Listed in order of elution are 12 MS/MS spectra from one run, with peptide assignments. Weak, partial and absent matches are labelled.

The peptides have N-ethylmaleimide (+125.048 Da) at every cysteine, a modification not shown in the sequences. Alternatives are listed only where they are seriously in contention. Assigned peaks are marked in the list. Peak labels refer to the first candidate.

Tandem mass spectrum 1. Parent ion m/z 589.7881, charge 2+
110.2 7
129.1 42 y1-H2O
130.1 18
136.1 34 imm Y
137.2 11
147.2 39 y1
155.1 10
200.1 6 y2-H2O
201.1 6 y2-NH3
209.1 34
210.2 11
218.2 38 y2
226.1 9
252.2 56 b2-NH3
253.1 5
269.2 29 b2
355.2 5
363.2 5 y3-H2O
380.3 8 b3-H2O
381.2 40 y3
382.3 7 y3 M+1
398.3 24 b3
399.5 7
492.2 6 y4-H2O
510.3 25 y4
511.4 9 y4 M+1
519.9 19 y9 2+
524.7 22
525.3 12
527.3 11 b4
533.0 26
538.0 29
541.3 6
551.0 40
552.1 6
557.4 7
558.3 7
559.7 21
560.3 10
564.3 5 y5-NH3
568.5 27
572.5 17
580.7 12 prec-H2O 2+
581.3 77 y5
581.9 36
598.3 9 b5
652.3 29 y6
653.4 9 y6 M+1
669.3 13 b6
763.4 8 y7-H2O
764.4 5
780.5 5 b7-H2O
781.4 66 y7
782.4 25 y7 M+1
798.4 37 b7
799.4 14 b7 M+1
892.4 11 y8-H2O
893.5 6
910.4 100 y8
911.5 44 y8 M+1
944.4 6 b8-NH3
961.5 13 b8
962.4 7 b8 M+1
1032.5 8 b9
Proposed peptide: (+26.02)-NKEEAAEYAK (prob. 90%)

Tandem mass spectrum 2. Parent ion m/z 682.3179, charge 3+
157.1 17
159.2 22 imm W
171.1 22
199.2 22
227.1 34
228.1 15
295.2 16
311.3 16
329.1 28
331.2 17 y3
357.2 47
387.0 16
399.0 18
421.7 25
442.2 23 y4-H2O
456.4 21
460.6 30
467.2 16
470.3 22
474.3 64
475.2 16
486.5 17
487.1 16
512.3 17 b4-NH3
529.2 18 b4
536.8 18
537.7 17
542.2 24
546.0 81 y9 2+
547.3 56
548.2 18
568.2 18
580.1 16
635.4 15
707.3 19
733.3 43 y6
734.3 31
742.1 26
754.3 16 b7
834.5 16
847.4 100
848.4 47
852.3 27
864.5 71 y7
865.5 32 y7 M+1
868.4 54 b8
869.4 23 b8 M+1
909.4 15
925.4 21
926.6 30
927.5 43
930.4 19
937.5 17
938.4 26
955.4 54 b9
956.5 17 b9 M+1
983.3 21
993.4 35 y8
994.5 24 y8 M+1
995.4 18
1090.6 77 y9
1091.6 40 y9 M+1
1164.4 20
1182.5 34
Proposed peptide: (+42.01)-DNTRPGANSPEMWSEAIK (prob. 40%)

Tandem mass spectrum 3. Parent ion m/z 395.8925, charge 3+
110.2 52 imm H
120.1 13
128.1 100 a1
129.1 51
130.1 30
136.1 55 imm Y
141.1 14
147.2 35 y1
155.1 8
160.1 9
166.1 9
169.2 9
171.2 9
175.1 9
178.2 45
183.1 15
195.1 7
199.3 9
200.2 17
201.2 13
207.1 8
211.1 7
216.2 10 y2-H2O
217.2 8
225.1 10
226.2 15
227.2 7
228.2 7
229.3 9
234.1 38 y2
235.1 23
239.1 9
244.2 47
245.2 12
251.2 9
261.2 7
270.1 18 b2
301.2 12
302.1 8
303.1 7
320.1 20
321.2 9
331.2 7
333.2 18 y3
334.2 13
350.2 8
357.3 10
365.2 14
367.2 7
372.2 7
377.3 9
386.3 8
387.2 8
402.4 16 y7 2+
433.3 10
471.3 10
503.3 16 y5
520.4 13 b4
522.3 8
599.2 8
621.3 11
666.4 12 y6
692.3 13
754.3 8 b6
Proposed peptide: (+42.01)-LNLHYAVVSK (prob. 80%)

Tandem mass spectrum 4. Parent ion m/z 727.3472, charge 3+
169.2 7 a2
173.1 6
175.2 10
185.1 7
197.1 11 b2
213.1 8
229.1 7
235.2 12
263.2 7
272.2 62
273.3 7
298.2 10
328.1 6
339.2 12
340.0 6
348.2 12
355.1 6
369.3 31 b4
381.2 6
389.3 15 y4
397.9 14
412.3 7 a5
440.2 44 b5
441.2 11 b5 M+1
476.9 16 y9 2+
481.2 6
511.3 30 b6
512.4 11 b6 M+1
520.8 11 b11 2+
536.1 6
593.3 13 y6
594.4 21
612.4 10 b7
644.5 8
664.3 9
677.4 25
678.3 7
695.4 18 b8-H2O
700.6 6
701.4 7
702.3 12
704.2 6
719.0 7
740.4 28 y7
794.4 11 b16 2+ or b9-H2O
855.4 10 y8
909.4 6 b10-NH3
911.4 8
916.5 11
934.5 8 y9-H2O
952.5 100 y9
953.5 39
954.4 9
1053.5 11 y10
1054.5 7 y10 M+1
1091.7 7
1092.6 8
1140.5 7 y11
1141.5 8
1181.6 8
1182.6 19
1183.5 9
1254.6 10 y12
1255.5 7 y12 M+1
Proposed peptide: (+26.02)-IGGDAATTVNNSTPDFGFGGQK (prob. 90%)

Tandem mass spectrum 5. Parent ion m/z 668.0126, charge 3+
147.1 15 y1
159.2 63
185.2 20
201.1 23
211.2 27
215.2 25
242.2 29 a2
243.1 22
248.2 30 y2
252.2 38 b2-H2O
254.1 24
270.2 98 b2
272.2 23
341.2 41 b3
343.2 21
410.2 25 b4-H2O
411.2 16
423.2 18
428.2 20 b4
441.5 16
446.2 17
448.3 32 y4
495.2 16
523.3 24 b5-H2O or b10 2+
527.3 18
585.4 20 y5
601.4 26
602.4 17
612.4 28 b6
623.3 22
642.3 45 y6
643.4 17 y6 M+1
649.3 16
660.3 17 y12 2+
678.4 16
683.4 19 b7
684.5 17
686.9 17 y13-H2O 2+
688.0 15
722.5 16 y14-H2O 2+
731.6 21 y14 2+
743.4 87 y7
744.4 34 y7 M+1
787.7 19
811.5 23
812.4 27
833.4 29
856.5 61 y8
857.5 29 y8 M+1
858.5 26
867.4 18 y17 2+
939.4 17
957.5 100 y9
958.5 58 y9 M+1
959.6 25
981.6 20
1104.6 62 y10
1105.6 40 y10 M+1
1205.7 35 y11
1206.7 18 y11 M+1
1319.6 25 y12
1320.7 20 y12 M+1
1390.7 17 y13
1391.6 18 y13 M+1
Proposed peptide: (+42.01)-VQASLAANTFTITGHAETK (prob. 90%)

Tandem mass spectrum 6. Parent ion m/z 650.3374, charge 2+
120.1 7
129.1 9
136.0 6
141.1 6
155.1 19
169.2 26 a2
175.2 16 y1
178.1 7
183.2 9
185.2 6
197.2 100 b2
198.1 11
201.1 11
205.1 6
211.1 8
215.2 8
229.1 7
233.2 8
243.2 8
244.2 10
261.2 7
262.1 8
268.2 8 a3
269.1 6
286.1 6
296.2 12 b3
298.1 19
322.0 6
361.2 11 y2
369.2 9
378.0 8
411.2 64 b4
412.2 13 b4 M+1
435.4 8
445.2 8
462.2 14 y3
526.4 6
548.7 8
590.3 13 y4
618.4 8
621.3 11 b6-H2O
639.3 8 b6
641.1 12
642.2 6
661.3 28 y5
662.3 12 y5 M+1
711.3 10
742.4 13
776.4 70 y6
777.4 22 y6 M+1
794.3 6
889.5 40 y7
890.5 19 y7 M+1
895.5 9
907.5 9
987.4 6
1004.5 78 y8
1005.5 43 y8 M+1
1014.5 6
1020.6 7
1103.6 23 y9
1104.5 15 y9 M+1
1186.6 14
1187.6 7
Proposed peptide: (+26.02)-LGVDLDAQTWR (prob. 80%)

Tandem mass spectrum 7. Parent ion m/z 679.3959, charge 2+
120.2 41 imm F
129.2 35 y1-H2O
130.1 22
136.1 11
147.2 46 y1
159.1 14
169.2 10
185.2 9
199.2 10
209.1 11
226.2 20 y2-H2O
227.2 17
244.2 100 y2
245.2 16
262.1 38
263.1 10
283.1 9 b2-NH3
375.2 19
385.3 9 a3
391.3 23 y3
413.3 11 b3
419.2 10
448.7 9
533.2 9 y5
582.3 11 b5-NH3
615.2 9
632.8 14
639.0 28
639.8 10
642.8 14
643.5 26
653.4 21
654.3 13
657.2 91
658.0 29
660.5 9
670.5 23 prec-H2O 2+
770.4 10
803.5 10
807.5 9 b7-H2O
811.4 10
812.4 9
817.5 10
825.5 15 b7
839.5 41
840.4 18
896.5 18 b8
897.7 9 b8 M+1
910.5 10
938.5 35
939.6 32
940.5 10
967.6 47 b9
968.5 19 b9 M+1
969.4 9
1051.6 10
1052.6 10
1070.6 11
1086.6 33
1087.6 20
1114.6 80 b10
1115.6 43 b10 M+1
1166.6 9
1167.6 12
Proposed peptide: (+42.01)-TRIEGLLAAFPK (prob. 25%)

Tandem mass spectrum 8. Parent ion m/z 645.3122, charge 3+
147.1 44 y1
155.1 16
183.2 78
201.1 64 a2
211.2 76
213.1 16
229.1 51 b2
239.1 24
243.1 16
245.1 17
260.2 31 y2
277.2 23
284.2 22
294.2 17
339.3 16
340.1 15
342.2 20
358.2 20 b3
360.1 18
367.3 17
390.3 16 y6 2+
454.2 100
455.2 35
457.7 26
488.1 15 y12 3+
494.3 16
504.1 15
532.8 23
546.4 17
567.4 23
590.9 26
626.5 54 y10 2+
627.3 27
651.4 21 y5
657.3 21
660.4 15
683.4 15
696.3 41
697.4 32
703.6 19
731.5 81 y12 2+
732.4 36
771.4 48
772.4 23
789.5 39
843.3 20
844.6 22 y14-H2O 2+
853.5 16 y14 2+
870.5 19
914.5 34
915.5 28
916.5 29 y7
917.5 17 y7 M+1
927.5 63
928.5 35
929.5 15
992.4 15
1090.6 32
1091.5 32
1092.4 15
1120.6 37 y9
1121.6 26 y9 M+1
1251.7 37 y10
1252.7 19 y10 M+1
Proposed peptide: (+42.01)-ADEDPIMGFHQMFLLK (prob. 80%)

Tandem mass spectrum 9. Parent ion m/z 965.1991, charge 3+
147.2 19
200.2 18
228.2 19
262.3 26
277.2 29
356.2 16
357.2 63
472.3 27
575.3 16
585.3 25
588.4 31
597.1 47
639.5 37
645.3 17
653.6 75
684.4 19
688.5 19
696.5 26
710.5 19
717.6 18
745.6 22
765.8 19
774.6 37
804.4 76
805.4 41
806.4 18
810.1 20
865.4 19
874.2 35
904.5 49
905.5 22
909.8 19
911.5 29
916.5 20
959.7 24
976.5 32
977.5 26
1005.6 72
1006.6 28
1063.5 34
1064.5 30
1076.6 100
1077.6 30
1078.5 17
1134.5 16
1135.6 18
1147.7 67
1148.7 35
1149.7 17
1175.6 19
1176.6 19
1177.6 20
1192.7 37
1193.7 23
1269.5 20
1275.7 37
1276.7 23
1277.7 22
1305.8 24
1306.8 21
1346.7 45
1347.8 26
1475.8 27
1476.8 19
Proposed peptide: not identified

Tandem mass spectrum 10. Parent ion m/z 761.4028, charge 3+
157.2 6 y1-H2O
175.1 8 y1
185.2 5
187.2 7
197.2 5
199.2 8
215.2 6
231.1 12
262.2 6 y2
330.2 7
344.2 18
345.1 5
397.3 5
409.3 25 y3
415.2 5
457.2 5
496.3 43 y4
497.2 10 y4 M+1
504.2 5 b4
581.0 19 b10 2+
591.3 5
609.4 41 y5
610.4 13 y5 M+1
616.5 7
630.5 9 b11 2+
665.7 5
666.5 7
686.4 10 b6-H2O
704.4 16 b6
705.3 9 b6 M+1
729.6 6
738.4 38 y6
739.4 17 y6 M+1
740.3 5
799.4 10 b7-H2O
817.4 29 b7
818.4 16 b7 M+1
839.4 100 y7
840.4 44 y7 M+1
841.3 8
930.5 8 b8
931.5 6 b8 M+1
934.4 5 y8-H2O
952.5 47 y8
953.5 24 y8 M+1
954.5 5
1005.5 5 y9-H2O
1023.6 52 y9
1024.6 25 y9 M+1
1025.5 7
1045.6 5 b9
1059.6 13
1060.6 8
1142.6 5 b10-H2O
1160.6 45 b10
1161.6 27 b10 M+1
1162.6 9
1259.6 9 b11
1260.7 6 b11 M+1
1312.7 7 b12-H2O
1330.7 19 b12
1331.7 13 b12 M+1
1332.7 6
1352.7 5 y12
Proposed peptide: (+42.01)-AKDFSLILDDVAITELSFSR (prob. 35%)

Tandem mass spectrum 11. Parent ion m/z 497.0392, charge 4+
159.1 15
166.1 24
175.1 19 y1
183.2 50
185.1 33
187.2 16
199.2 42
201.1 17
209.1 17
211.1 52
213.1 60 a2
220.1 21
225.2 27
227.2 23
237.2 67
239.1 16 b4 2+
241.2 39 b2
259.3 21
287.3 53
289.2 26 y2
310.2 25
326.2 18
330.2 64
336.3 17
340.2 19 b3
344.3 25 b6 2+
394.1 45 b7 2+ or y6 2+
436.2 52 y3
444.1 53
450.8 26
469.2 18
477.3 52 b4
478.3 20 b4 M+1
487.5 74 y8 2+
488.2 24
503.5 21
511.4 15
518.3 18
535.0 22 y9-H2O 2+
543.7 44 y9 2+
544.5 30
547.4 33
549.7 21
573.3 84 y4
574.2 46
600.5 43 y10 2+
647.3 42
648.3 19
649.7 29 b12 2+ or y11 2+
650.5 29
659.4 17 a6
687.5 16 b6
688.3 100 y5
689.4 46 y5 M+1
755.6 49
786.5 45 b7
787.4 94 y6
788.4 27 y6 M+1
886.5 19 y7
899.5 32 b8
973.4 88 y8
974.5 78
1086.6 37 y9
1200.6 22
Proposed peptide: (+42.01)-VVVHPLVLLSVVDHFNR (prob. 85%)

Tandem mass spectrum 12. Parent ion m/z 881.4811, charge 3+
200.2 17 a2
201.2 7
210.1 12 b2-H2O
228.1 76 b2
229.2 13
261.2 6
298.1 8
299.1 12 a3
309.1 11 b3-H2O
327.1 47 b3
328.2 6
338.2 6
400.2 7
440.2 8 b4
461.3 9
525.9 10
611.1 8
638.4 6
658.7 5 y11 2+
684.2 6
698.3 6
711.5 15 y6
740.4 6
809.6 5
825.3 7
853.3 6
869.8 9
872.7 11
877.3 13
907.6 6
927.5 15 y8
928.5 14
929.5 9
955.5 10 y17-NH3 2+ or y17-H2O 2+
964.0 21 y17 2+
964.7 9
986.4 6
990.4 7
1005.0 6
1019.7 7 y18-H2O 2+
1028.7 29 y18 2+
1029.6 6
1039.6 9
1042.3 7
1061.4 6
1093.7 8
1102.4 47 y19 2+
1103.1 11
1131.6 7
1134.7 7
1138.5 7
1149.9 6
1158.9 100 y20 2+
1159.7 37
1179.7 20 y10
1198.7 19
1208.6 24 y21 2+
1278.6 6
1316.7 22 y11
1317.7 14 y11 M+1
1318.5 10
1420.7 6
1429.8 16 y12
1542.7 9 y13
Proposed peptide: (+42.01)-NAVLFEAISLIIHHDSEPNLLVR (prob. 75%)

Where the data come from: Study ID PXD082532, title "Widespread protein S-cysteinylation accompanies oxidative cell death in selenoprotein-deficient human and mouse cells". The study covers Homo sapiens and Mus musculus. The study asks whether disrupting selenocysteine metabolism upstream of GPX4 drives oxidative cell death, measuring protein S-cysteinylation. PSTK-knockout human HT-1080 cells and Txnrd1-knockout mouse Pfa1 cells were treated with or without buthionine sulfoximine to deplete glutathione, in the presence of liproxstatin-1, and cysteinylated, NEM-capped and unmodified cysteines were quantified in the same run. Sample details: extract: in-gel tryptic digest. Proteins were digested with trypsin. Instrument: Orbitrap Fusion Lumos, HCD. MS2 resolution: low (0.5 m/z tolerance).